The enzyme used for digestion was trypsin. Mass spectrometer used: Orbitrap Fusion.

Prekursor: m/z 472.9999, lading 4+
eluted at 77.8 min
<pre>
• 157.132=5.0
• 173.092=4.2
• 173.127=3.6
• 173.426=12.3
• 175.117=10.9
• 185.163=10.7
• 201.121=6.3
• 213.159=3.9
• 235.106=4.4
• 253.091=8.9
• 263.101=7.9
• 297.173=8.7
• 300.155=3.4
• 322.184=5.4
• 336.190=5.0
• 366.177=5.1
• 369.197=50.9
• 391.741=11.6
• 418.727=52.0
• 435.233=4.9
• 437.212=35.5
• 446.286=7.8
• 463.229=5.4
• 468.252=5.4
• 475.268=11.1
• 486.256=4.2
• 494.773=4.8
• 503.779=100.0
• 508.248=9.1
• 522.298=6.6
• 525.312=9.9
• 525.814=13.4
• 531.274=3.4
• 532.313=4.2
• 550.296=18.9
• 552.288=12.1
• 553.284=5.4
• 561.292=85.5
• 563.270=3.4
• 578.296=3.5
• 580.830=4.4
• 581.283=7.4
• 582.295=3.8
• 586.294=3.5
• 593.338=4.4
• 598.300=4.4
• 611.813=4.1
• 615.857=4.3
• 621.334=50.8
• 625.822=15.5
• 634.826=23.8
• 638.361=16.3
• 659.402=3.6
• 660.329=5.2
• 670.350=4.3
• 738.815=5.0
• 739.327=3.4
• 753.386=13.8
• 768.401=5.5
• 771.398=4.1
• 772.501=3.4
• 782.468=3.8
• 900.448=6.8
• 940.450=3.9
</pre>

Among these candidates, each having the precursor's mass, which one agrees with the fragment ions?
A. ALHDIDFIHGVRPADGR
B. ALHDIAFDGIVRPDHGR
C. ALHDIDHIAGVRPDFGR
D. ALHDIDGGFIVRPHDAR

Choose B, ALHDIAFDGIVRPDHGR. Matched b and y ions: 6 for A, 17 for B, 6 for C and 5 for D.

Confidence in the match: confident
Ion assignments: 175.12 y1, 369.20 y3, 581.28 y5, 418.73 y7^2, 475.27 y8^2, 503.78 y9^2, 336.19 y9^3, 561.29 y10^2, 634.83 y11^2, 670.35 y12^2, 322.18 b3, 437.21 b4, 550.30 b5, 621.33 b6, 768.40 b7, 940.45 b9, 553.28 b15^3, 563.27 y5-H2O, 494.77 y9-H2O^2, 552.29 y10-H2O^2, 625.82 y11-H2O^2, 157.13 a2, 522.30 a5, 593.34 a6, 185.16 IV-CO internal, 213.16 IV internal, 235.11 FD-CO internal, 253.09 HD internal, 263.10 FD internal, 300.16 DIA internal, 366.18 LHD internal, 468.25 VRPD internal